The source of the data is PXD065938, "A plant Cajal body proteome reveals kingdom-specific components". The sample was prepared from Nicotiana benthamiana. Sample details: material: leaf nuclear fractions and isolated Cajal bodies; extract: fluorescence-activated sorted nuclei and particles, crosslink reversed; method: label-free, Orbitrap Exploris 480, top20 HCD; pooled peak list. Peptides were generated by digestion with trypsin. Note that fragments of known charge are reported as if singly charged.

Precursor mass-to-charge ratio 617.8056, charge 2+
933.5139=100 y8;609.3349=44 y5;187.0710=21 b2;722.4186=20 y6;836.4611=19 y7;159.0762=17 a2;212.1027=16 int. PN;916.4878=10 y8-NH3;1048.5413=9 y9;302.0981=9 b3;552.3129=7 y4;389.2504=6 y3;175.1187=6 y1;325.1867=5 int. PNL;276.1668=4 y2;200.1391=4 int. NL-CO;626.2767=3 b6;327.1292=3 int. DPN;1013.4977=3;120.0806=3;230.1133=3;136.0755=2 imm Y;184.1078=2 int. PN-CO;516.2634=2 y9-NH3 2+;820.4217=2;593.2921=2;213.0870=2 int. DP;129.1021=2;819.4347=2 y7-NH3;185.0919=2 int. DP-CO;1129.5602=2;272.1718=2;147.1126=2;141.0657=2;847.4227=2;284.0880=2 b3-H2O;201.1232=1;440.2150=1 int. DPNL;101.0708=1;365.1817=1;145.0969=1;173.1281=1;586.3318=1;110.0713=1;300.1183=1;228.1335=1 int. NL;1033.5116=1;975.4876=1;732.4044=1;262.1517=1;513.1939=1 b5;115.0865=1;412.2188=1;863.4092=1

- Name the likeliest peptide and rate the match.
  DADPNLGYLTR (prob. 0.99)